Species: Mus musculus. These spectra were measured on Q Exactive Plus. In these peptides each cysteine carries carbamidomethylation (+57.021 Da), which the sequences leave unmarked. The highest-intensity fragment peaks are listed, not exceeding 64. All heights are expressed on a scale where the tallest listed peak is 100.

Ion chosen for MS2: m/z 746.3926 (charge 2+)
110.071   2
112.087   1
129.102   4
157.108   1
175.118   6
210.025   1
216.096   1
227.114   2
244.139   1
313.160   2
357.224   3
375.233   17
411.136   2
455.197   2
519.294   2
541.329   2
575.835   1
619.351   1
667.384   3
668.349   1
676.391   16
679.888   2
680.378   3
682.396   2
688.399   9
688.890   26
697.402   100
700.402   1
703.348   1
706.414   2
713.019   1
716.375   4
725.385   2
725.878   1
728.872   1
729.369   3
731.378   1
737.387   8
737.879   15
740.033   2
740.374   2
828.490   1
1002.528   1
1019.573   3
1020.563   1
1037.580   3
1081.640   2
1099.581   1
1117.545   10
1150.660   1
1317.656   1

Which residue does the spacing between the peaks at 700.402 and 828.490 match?
They sit 128.088 apart, and that matches lysine (K) (residue mass 128.095).

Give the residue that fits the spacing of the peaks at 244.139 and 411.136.
Here the gap is 166.997, a match for serine (S) with phosphorylation with its residue mass of 166.998.

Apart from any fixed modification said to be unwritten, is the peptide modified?
Yes, namely phosphorylation on S3.

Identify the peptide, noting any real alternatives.
SRS[Phospho]PRKPIDSLR 99%

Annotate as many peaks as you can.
[(112.087, "imm. R-NH3"), (157.108, "y(1)-H2O"), (175.118, "y(1)"), (227.114, "b(2)-NH3"), (244.139, "b(2)"), (313.160, "b(3)-H3PO4"), (357.224, "y(3)-H2O"), (375.233, "y(3)"), (411.136, "b(3)"), (541.329, "y(9)²⁺"), (575.835, "y(10)-H3PO4²⁺"), (682.396, "y(6)-H2O"), (697.402, "parent-H3PO4²⁺"), (700.402, "y(6)"), (737.387, "parent-H2O²⁺"), (737.879, "parent-NH3²⁺"), (828.490, "y(7)"), (1002.528, "b(8)"), (1019.573, "b(9)-H3PO4"), (1020.563, "b(9)-H3PO4 isotope"), (1081.640, "y(9)"), (1117.545, "b(9)"), (1150.660, "y(10)-H3PO4"), (1317.656, "b(11)")]

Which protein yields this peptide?
Serine/arginine repetitive matrix protein 2 (Srrm2, Q8BTI8), residues 2629 to 2640.

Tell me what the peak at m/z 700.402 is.
The peak at m/z 700.402 comes from y(6), that is, the last 6 residues (PIDSLR), charge 1+.